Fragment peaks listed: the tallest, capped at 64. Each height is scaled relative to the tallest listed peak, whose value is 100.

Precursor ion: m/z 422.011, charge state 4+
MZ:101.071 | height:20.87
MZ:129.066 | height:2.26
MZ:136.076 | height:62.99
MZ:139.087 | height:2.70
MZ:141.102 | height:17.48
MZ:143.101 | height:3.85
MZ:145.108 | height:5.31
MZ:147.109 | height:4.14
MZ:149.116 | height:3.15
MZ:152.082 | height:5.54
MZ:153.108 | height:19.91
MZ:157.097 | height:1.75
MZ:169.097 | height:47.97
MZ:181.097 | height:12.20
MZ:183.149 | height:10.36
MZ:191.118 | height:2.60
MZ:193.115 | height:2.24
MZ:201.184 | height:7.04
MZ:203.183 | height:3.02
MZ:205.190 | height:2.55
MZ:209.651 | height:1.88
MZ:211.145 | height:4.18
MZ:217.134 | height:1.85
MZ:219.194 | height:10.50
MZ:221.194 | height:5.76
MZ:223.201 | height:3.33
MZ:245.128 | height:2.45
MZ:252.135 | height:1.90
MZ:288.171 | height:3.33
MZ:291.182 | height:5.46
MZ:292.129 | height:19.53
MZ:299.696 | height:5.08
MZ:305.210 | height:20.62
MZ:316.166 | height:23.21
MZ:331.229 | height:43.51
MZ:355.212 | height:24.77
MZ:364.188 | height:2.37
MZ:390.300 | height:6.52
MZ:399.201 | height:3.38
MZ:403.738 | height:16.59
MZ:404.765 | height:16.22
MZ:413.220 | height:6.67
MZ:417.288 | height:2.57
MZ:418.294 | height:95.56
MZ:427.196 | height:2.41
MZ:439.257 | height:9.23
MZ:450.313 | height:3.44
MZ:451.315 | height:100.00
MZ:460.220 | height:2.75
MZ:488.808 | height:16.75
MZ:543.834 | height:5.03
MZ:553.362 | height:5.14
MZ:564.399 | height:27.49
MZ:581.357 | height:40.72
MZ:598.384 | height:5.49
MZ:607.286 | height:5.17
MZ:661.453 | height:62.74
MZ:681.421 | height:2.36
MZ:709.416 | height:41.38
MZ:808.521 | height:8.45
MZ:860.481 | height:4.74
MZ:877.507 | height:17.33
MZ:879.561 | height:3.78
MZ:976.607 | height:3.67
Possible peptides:
* [iTRAQ8plex]-IYQPAFPLK[iTRAQ8plex] 99%
Mods: an iTRAQ 8-plex tag on the N-terminus and an iTRAQ 8-plex tag on K9 | Calculated monoisotopic mass: 1684.0173 Da | Share of listed intensity explained: 78% | From protein: MGS-like domain-containing protein (PHATRDRAFT_23429, B7GBN9) | Residues: 224-232 | Residues the ladder does not order: none
Assignments:
y1	451.315
y2	564.399
y3	661.453
y3(2+)	331.229
y4	808.521
y4(2+)	404.765
y5	879.561
y6	976.607
y6(2+)	488.808
b1	418.294
b2	581.357
b3	709.416
b5	877.507
b5-NH3	860.481
a1	390.300
a2	553.362
a3	681.421
int. PA-CO	141.102
int. PA	169.097
int. PL-CO	183.149
int. PL	211.145
int. FP-CO	217.134
int. FP	245.128
int. YQ	292.129
int. PAF	316.166
int. YQPA	460.220
Q immonium	101.071
Y immonium	136.076
cleaved tag	305.210

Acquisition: Sample species: Phaeodactylum tricornutum. The sample: material: cells. The protein sample was treated with trypsin for digestion. Mass spectrometer: LTQ Orbitrap Velos.